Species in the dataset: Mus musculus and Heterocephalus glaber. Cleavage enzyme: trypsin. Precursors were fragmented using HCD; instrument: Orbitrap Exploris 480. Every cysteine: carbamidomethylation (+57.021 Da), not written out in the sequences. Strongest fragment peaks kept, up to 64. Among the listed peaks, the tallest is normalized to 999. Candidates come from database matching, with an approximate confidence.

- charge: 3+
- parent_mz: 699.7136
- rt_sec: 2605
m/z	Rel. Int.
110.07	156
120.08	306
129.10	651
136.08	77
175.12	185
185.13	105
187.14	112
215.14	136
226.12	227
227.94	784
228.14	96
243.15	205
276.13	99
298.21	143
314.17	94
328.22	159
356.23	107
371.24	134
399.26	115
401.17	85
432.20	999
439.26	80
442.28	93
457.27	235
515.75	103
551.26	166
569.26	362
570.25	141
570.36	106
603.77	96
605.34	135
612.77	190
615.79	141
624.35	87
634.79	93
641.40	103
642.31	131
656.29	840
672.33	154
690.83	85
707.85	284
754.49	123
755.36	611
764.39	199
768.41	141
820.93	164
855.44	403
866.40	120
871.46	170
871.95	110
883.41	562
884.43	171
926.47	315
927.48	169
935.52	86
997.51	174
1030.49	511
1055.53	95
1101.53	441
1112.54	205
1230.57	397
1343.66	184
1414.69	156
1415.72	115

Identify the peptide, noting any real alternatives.
INKTLLALEAFQVSHPCR - near certain, 99%

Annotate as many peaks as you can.
432.20 (y3+), 656.29 (y5+), 755.36 (y6+), 883.41 (y7+), 1030.49 (y8+), 1101.53 (y9+), 1230.57 (y10+), 569.26 (y4+), 120.08 (imm F), 707.85 (y12++), 457.27 (b4+), 243.15 (internal-NK), 764.39 (y13++), 175.12 (y1+), 1343.66 (y11+), 871.46 (y15++), 551.26 (y9++), 820.93 (y14++), 328.22 (internal-TLL), 110.07 (imm H), 1414.69 (y12+), 672.33 (y11++), 298.21 (internal-LLA), 615.79 (y10++), 215.14 (internal-TL), 754.49 (b7+), 866.40 (y7-NH3+), 399.26 (internal-TLLA), 187.14 (internal-TL-CO), 356.23 (b3+), 570.36 (b5+), 185.13 (internal-LA), 515.75 (y8++), 276.13 (internal-FQ), 228.14 (b2+), 314.17 (internal-ALE), 935.52 (y16++), 439.26 (b4-H2O+)

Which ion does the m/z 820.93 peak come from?
m/z 820.93 is assigned as y14++, that is, the last 14 residues (LLALEAFQVSHPCR), charge 2+.

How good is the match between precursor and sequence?
The calculated value is m/z 699.7140, and the resulting error is -0.5 ppm.

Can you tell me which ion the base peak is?
Identity of m/z 432.20: y3+ - the last 3 residues (PCR), charge 1+.

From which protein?
Maleylacetoacetate isomerase (GSTZ1, A0A0N8ESN9, Heterocephalus glaber), residues 241 to 258 (not unique: other genes encoding it, 1).